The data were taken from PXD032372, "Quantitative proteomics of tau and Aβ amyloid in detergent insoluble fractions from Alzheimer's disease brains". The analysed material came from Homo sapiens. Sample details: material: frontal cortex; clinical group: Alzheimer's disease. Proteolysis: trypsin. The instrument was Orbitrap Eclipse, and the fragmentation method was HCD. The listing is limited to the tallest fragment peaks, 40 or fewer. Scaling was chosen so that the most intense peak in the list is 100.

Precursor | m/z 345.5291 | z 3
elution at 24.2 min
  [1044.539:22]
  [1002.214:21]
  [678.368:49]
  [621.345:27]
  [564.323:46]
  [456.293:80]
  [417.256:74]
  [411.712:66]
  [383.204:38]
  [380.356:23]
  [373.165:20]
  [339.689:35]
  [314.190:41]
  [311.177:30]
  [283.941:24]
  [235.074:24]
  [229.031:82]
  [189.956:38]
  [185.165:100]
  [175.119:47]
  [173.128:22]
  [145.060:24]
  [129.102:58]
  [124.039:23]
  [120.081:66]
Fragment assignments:
mz,ion
175.119,y1 +R
417.256,y4 +GGK
564.323,y5 +F
621.345,y6 +G
311.177,y6++
678.368,y7 +G
339.689,y7++
383.204,y8++ +S
411.712,y9++ +G
185.165,a2
145.060,internal GS
120.081,imm. F
Candidate sequences:
  LVGSGGFGGKR (prob. 99%)
Modifications: none
Monoisotopic mass: 1033.5669 Da
Bonds covered: 7 of 10
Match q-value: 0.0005
From protein: Peroxisomal multifunctional enzyme type 2 (HSD17B4, P51659)
Protein's organism: Homo sapiens
Precursor neutral mass: 1033.565 Da
Peptide ends: one end was not made by the enzyme
Order taken from the database: L1-V2, G8-K10